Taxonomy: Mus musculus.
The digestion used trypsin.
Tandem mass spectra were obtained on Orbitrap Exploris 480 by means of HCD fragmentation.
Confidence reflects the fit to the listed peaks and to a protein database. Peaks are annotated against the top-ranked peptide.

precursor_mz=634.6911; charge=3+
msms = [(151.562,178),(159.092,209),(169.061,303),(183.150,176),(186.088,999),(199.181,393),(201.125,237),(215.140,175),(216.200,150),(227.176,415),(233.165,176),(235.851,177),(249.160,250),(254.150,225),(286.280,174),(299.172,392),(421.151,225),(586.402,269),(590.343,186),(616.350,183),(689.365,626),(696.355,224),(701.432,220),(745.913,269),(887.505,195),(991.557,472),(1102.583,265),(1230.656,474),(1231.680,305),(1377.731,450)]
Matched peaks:
| m/z | ion |
|---|---|
| 586.402 | y(5) |
| 701.432 | y(6) |
| 887.505 | y(7) |
| 1102.583 | y(9) |
| 1230.656 | y(11) |
| 1377.731 | y(12) |
| 689.365 | y(12)++ |
| 745.913 | y(13)++ |
| 186.088 | b(2) |
| 299.172 | b(3) |
| 169.061 | b(2)-NH3 |
| 199.181 | internal LL-CO |
| 227.176 | internal LL |
| 159.092 | imm. W |
Possible peptides: {"GQLLIFGATNWDLIGRK": "secure, 99%"}
PTMs: none
Molecular formula: C88H140N24O23
Monoisotopic mass: 1901.0523 Da
Precursor error: -0.4 ppm
Intensity explained: 61%
Backbone bonds with an ion: 9 of 16
Source protein: Protein RCC2 (Rcc2, Q8BK67)
Residues: 102-118
Organism: Mus musculus
Residues whose order the peaks leave open: G1-Q2, G7-A8, T9-N10, L13-K17